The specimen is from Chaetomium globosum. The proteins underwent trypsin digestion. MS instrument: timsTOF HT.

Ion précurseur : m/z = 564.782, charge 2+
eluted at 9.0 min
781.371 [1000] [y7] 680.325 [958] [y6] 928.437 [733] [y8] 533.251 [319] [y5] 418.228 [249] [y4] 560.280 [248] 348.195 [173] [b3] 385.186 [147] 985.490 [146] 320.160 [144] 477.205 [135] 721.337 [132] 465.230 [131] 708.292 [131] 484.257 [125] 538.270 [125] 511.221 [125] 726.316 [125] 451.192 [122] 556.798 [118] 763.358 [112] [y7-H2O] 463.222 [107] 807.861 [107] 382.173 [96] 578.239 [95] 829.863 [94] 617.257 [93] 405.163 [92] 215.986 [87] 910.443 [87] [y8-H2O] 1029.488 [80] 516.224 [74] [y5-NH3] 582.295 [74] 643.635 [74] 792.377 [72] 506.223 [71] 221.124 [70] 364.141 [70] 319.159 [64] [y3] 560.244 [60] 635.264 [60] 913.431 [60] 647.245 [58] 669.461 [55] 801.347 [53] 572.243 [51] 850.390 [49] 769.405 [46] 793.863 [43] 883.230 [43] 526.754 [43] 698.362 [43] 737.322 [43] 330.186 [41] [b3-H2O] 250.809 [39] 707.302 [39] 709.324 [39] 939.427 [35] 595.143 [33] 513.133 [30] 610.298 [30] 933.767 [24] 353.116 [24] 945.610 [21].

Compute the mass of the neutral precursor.
With 1.00728 as the proton mass, (m/z − 1.00728) × 2 = 1127.549 Da.

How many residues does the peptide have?
Number of residues: 10.

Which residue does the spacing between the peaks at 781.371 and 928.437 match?
The two peaks differ by 147.066; this matches phenylalanine (F), residue mass 147.068.

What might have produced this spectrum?
SIFTFDVDGK, confident, 99%

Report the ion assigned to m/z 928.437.
mz=928.437; ion=y8; description=the last 8 residues (FTFDVDGK), charge 1+

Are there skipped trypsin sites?
The peptide contains none.

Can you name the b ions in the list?
b3.

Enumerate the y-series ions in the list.
y3, y4, y5, y6, y7 and y8.